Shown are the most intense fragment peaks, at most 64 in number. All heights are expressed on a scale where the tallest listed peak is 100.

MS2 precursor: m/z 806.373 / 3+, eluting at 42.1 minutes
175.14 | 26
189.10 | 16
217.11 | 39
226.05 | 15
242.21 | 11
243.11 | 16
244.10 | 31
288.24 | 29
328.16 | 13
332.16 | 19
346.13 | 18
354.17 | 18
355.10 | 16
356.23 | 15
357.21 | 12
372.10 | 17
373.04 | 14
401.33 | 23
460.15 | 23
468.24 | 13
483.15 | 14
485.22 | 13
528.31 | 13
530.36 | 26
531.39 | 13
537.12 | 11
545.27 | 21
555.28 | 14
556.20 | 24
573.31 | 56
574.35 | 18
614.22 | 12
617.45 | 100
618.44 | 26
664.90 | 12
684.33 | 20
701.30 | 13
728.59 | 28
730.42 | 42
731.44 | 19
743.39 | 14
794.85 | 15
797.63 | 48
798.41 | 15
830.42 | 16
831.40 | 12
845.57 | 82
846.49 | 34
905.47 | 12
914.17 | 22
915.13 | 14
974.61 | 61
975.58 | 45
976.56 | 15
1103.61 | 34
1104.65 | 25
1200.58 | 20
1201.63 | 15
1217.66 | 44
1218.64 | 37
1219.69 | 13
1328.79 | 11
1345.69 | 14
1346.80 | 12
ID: SEENLQENQQNEEDLSEILR
ID confidence: 99%
Modifications: none
Formula: C97H157N29O43
Monoisotopic mass: 2416.0990 Da
Intensity explained: 69%
Protein match: Lysine--tRNA ligase (lysS, B8I5W4)
Residues the ladder does not order: S1-E2, N8-Q9
Fragment matches: 617.45: y5 | 845.57: y7 | 974.61: y8 | 573.31: b5 | 975.58: y8 isotope | 1217.66: y10 | 730.42: y6 | 217.11: b2 | 1218.64: y10 isotope | 1103.61: y9 | 846.49: y7 isotope | 288.24: y2 | 728.59: y12-H2O 2+ | 530.36: y4 | 175.14: y1 | 618.44: y5 isotope | 1104.65: y9 isotope | 460.15: b4 | 401.33: y3 | 914.17: y15-H2O 2+ | 545.27: a5 | 684.33: b6-NH3 | 1200.58: b10 | 731.44: y6 isotope | 574.35: b5 isotope | 346.13: b3 | 830.42: b7 | 189.10: a2 | 794.85: y13 2+ | 1201.63: b10 isotope | 1345.69: y11 | 555.28: b5-H2O | 328.16: b3-H2O | 701.30: b6 | 1346.80: y11 isotope

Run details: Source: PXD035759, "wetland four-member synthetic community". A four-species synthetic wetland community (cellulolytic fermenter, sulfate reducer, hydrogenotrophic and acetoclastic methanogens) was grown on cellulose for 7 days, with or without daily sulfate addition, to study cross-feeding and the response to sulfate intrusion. Experimental condition: organism: Ruminiclostridium cellulolyticum + Desulfovibrio vulgaris + Methanospirillum hungatei + Methanosaeta concilii; strain: H10 + Hildenborough + JF-1 + GP6; material: cells (quad-culture cell pellet); medium: modified VM medium with 10 g/L cellulose. Digestion was done with trypsin. Instrument: LTQ Orbitrap Elite; fragmentation: HCD. The fragment scans are low resolution (about ±0.5 m/z).